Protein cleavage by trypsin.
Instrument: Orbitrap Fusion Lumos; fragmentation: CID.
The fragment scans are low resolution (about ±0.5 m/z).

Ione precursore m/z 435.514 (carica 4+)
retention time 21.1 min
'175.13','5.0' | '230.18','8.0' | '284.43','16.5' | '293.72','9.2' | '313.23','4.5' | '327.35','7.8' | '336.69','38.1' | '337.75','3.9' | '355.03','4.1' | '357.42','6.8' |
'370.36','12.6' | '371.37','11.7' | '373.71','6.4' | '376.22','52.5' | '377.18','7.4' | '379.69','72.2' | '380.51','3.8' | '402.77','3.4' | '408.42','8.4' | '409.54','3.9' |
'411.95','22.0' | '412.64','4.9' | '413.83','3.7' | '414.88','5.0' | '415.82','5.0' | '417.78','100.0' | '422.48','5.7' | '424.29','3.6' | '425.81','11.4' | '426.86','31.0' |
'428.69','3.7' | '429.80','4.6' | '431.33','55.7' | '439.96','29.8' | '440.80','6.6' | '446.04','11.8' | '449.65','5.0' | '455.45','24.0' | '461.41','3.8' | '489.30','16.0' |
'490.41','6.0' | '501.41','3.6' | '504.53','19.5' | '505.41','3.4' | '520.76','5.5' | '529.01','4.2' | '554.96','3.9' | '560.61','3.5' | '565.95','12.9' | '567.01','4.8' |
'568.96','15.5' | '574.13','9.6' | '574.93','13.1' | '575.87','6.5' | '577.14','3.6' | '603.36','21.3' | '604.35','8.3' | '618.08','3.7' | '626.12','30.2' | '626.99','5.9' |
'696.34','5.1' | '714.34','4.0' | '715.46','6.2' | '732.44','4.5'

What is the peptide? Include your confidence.
RLNK(+229.16)HEENLK(+229.16) (99%)

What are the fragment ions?
ion	m/z
b8(3+)	417.78
b7(3+)	379.69
y1	376.22
b6(3+)	336.69
b8(2+)	626.12
b5(2+)	439.96
b9(3+)	455.45
y3	603.36
b6(2+)	504.53
y2	489.30
b7(2+)	568.96
b5(3+)	293.72
y3 iso1	604.35
y1 iso1	377.18
y2 iso1	490.41
y4	732.44

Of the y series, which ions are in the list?
y1, y2, y3 and y4.

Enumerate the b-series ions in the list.
b5, b6, b7, b8 and b9.